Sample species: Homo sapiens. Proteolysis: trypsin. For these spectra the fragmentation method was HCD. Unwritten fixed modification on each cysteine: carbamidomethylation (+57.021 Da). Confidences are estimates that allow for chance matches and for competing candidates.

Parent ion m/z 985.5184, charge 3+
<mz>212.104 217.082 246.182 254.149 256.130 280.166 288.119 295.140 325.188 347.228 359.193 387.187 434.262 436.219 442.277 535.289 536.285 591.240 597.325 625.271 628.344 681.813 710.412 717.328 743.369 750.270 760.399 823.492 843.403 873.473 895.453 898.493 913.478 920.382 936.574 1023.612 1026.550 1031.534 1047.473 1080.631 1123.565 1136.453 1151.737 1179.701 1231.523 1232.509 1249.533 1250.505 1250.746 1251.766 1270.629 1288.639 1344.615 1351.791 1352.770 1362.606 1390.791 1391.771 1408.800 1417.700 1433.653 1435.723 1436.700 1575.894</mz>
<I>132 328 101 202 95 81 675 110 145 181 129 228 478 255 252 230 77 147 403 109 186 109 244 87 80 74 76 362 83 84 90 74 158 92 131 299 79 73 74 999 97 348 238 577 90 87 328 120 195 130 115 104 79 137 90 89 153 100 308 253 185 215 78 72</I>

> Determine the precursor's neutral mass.
M = (m/z − 1.00728) × 3 = 2953.533 Da.

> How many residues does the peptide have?
29 amino acid residues.

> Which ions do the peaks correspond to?
246.182 = y2, 347.228 = y3, 434.262 = y4, 597.325 = y5, 710.412 = y6, 823.492 = y7, 936.574 = y8, 1023.612 = y9, 1080.631 = y10, 1179.701 = y11, 1250.746 = y12, 1351.791 = y13, 1408.800 = y14, 217.082 = b2, 288.119 = b3, 387.187 = b4, 591.240 = b6, 920.382 = b9, 1136.453 = b11, 1249.533 = b12, 1362.606 = b13, 1433.653 = b14, 1390.791 = y14-H2O, 1391.771 = y14-NH3, 1575.894 = y16-NH3, 1231.523 = b12-H2O, 1232.509 = b12-NH3, 1344.615 = b13-H2O, 359.193 = a4

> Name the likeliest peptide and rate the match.
SEAVGM(+15.99)SNQTDLLALGTAVGSILLYSTVK
Confidence: almost certain